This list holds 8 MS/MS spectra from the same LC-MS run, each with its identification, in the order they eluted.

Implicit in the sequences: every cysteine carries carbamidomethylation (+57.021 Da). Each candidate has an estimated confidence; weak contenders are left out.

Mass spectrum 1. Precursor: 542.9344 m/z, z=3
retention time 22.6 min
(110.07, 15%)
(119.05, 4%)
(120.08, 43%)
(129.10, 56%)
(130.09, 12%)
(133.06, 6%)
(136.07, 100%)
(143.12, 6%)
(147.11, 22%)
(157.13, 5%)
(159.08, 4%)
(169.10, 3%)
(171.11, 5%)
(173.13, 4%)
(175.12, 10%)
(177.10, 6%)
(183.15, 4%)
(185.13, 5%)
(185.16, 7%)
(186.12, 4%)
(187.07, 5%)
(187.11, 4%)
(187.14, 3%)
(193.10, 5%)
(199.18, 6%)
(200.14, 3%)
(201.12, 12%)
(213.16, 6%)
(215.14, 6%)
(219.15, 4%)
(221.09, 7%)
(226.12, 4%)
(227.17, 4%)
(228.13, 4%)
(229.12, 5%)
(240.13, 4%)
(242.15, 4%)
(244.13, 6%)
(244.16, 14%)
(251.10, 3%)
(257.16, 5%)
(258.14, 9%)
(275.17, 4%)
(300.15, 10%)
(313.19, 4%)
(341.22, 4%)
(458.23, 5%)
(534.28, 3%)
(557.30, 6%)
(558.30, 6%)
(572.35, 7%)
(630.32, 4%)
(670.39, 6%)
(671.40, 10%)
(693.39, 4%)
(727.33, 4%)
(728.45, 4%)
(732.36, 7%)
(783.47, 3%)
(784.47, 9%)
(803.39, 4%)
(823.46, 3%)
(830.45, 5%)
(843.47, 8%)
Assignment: YGFDADKHAAYIQK
Certainty: confident
Competing matches: none
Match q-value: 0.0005; Order not shown by the fragments: D4-K7, A9-I12
Assignments:
* 147.11 = y(1)
* 275.17 = y(2)
* 693.39 = y(6)
* 830.45 = y(7)
* 630.32 = y(11)^2
* 732.36 = y(13)^2
* 221.09 = b(2)
* 129.10 = y(1)-18
* 130.09 = y(1)-17
* 257.16 = y(2)-18
* 258.14 = y(2)-17
* 193.10 = a(2)
* 159.08 = internal DA-28
* 187.07 = internal DA
* 242.15 = internal IQ
* 244.13 = internal DK
* 110.07 = H immonium
* 120.08 = F immonium
* 136.07 = Y immonium

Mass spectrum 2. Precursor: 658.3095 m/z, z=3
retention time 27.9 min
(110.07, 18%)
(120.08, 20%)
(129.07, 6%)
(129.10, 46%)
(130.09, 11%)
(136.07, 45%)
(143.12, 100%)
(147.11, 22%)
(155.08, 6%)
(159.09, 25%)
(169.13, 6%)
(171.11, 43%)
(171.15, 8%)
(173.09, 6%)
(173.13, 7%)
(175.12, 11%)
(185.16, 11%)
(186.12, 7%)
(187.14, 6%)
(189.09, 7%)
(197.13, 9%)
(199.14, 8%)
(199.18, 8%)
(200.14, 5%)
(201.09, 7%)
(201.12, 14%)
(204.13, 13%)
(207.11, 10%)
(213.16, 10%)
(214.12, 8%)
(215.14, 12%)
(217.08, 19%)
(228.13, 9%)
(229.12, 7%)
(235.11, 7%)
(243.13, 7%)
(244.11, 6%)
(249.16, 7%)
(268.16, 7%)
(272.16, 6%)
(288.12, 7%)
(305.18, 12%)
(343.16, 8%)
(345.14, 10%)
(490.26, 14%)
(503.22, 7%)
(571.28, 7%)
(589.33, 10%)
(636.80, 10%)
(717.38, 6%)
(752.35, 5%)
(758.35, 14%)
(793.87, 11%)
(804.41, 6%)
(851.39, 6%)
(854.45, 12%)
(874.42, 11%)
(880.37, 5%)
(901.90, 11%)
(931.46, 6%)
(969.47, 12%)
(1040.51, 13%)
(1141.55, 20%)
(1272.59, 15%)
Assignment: AVTDAGWMTADHQVGQTGK
Certainty: confident
Competing matches: none
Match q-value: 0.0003; Order not shown by the fragments: A1-V2, G6-W7, G15-Q16
Assignments:
* 147.11 = y(1)
* 204.13 = y(2)
* 305.18 = y(3)
* 490.26 = y(5)
* 589.33 = y(6)
* 717.38 = y(7)
* 854.45 = y(8)
* 969.47 = y(9)
* 1040.51 = y(10)
* 1141.55 = y(11)
* 571.28 = y(11)^2
* 1272.59 = y(12)
* 636.80 = y(12)^2
* 758.35 = y(14)^2
* 793.87 = y(15)^2
* 851.39 = y(16)^2
* 901.90 = y(17)^2
* 171.11 = b(2)
* 129.10 = y(1)-18
* 130.09 = y(1)-17
* 186.12 = y(2)-18
* 143.12 = a(2)
* 129.07 = internal AG
* 155.08 = internal TA-18
* 173.09 = internal TA
* 173.13 = internal VT-28
* 189.09 = internal TD-28
* 200.14 = internal QV-28
* 201.12 = internal VT
* 217.08 = internal TD
* 228.13 = internal QV
* 244.11 = internal GW
* 288.12 = internal TDA
* 345.14 = internal TDAG
* 110.07 = H immonium
* 159.09 = W immonium

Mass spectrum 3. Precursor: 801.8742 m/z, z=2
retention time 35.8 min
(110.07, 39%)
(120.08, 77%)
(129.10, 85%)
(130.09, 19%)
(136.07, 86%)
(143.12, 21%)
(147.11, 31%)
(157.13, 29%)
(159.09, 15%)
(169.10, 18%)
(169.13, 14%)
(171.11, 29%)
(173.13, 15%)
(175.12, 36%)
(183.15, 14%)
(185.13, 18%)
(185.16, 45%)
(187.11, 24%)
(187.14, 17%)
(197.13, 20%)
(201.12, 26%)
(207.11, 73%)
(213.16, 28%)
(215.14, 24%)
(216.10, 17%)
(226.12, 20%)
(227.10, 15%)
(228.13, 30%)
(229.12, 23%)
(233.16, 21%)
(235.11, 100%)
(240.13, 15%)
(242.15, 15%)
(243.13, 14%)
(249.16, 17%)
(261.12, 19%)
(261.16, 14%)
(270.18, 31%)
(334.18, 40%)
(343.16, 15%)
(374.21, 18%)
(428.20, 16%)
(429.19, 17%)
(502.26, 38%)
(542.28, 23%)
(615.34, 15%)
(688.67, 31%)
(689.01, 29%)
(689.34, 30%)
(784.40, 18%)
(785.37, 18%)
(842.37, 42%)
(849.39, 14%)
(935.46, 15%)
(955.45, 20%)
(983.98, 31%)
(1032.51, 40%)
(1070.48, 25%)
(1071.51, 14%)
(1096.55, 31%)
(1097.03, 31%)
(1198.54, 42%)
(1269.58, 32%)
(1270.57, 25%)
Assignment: SFVAGADIGSMSTMTK
Certainty: confident
Competing matches: none
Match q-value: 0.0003; Order not shown by the fragments: S1-F2, G5-A6, G9-T15
Assignments:
* 147.11 = y(1)
* 842.37 = y(8)
* 955.45 = y(9)
* 1070.48 = y(10)
* 1198.54 = y(12)
* 1269.58 = y(13)
* 235.11 = b(2)
* 334.18 = b(3)
* 129.10 = y(1)-18
* 130.09 = y(1)-17
* 207.11 = a(2)
* 228.13 = internal VAG
* 120.08 = F immonium

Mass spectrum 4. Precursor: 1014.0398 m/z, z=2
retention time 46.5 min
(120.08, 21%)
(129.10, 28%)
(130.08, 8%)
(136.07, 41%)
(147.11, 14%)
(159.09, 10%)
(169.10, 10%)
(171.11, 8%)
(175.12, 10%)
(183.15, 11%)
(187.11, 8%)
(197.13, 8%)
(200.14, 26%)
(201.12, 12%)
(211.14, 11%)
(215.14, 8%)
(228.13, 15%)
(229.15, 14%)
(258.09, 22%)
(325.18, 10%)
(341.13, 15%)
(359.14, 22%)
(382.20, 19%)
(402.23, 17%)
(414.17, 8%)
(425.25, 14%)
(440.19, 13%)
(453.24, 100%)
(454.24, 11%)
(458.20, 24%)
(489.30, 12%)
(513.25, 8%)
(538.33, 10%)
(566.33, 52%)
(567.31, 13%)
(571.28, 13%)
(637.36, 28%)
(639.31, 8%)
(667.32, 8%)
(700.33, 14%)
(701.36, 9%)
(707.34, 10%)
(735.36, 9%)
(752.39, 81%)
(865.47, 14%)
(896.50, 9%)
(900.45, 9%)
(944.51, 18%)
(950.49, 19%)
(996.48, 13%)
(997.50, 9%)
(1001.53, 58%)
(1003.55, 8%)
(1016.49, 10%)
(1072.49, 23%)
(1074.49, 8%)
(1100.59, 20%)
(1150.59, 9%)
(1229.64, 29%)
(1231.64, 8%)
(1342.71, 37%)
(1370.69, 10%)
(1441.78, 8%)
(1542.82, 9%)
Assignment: NLPCTVIEVGPCVVTQIK
Certainty: fairly confident
Competing matches: none
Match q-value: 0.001; Order not shown by the fragments: N1-L2, P11-V14, T15-I17
Assignments:
* 147.11 = y(1)
* 489.30 = y(4)
* 944.51 = y(8)
* 1001.53 = y(9)
* 1100.59 = y(10)
* 1229.64 = y(11)
* 1342.71 = y(12)
* 1441.78 = y(13)
* 1542.82 = y(14)
* 228.13 = b(2)
* 325.18 = b(3)
* 129.10 = y(1)-18
* 130.08 = y(1)-17
* 667.32 = b(6)-18
* 200.14 = a(2)

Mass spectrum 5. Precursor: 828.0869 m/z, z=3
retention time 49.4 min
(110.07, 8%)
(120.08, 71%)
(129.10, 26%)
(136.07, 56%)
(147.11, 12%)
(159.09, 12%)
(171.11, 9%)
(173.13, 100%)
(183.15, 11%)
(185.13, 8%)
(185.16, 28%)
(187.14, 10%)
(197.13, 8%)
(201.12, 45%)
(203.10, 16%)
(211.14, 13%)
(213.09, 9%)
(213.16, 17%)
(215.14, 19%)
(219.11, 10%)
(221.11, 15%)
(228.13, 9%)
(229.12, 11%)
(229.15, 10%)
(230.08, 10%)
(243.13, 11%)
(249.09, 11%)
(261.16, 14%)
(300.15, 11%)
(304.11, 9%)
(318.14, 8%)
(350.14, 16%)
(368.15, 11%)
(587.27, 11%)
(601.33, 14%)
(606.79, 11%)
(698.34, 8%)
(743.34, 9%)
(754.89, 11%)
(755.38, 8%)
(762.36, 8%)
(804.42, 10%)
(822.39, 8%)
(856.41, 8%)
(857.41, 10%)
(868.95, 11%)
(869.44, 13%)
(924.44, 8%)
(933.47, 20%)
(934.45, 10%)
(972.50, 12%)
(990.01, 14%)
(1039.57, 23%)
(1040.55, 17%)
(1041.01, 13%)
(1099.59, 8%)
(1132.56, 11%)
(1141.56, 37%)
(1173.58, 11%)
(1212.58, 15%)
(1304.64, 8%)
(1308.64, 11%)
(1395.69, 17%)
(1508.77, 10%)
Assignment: SLSDTLEEVLSSSGEKSKEELSK
Certainty: fairly confident
Competing matches: none
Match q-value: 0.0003; Order not shown by the fragments: S1-L2, S3-D4, S12-S22
Assignments:
* 147.11 = y(1)
* 1308.64 = y(12)
* 1395.69 = y(13)
* 698.34 = y(13)^2
* 1508.77 = y(14)
* 754.89 = y(14)^2
* 804.42 = y(15)^2
* 868.95 = y(16)^2
* 933.47 = y(17)^2
* 990.01 = y(18)^2
* 1040.55 = y(19)^2
* 1141.56 = y(21)^2
* 201.12 = b(2)
* 129.10 = y(1)-18
* 924.44 = y(17)-18^2
* 1132.56 = y(21)-18^2
* 173.13 = a(2)
* 822.39 = prec-17^3
* 304.11 = internal SDT
* 869.44 = y(16)^2 isotope

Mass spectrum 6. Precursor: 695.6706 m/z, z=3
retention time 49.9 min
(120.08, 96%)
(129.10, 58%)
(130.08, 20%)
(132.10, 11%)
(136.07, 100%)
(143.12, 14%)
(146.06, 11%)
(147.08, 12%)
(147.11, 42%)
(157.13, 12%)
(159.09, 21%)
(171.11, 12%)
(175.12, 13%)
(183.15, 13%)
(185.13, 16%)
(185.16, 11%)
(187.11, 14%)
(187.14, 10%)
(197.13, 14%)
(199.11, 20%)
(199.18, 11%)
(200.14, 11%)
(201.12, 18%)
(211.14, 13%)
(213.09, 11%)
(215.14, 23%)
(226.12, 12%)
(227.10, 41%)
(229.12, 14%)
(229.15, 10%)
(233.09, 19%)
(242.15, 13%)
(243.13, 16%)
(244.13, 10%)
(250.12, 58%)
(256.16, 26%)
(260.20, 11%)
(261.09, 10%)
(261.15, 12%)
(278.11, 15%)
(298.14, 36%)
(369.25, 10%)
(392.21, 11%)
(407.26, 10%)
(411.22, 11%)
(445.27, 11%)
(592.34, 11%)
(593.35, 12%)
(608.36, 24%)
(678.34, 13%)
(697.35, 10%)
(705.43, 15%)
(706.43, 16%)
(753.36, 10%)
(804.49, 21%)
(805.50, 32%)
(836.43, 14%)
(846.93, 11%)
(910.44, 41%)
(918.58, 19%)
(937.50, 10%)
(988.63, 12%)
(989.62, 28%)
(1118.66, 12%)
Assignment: NYDGLQNDLDKMDGVFLK
Certainty: fairly confident
Competing matches: none
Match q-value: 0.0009; Order not shown by the fragments: N1-Y2, G4-D10, K11-V15
Assignments:
* 147.11 = y(1)
* 260.20 = y(2)
* 407.26 = y(3)
* 937.50 = y(8)
* 846.93 = y(15)^2
* 278.11 = b(2)
* 129.10 = y(1)-18
* 130.08 = y(1)-17
* 753.36 = y(13)-17^2
* 261.09 = b(2)-17
* 250.12 = a(2)
* 120.08 = F immonium
* 136.07 = Y immonium

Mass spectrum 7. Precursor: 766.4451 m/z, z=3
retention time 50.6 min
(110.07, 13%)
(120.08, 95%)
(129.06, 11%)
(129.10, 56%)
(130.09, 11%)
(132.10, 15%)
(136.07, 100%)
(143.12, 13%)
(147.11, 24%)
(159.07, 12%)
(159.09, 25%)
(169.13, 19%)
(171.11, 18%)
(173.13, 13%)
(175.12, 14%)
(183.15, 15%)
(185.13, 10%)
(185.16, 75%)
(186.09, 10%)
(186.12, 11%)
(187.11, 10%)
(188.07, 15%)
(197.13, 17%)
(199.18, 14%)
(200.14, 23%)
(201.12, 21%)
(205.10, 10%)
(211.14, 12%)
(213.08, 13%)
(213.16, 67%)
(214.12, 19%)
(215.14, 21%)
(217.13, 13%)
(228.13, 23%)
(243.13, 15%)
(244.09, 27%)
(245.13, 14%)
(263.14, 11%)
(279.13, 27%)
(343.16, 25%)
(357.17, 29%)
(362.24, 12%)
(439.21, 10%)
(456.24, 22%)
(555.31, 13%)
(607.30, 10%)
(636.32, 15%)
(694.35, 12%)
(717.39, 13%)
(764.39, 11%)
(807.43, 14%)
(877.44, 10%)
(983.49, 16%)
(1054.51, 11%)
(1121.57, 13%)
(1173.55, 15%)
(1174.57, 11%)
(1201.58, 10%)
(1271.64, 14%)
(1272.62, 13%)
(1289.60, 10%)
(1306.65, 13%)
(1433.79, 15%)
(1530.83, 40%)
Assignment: VIVNEIVPPEAGYINTIISKK
Certainty: fairly confident
Competing matches: none
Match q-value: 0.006; Order not shown by the fragments: V1-I2, V3-E5, I6-V7, P9-I18, S19-K20
Assignments:
* 147.11 = y(1)
* 362.24 = y(3)
* 1433.79 = y(13)
* 717.39 = y(13)^2
* 1530.83 = y(14)
* 213.16 = b(2)
* 555.31 = b(5)
* 129.10 = y(1)-18
* 130.09 = y(1)-17
* 185.16 = a(2)
* 343.16 = internal VNE
* 357.17 = internal NEI
* 456.24 = internal IVNE
* 136.07 = Y immonium

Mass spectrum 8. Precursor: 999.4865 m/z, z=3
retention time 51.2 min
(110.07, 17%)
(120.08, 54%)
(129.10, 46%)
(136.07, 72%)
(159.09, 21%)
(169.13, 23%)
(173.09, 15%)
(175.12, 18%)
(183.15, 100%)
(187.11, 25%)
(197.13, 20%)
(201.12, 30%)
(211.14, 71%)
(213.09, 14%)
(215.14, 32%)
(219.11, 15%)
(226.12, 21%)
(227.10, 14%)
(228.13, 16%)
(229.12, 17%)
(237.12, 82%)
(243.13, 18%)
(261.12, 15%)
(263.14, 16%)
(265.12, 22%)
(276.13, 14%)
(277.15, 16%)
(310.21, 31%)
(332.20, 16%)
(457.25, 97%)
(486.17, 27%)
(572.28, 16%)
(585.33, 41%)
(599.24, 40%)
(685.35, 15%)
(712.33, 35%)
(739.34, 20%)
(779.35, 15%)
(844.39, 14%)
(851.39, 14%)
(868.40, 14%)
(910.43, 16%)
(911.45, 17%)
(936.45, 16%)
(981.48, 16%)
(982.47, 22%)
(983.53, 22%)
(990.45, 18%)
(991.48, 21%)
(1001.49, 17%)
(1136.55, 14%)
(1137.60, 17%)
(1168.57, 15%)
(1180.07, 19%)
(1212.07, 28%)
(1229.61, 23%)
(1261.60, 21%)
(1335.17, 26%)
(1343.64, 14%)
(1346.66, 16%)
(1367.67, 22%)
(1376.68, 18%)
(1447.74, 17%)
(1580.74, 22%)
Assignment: TYPIVSGIM[+15.9949]TTVHAYTGDQM[+15.9949]ILDGPQR
Certainty: fairly confident
Competing matches: none
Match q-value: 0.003; Order not shown by the fragments: T1-Y2, P3-I4, G7-H13, A14-Y15, T16-I21, G24-Q26
Assignments:
* 175.12 = y(1)
* 457.25 = y(4)
* 572.28 = y(5)
* 685.35 = y(6)
* 1346.66 = y(12)
* 1580.74 = y(14)
* 1168.57 = y(21)^2
* 1212.07 = y(22)^2
* 1261.60 = y(23)^2
* 911.45 = y(25)^3
* 265.12 = b(2)
* 1001.49 = y(18)-17^2
* 1136.55 = y(21)-64^2
* 1180.07 = y(22)-64^2
* 237.12 = a(2)
* 310.21 = internal PIV
* 110.07 = H immonium
* 136.07 = Y immonium

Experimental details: Sample conditions: organism: human gut metagenome; material: feces (ex vivo cultured gut microbiota). Enzyme used for proteolysis: trypsin. Fragmentation by HCD; spectra measured on Orbitrap Exploris 480.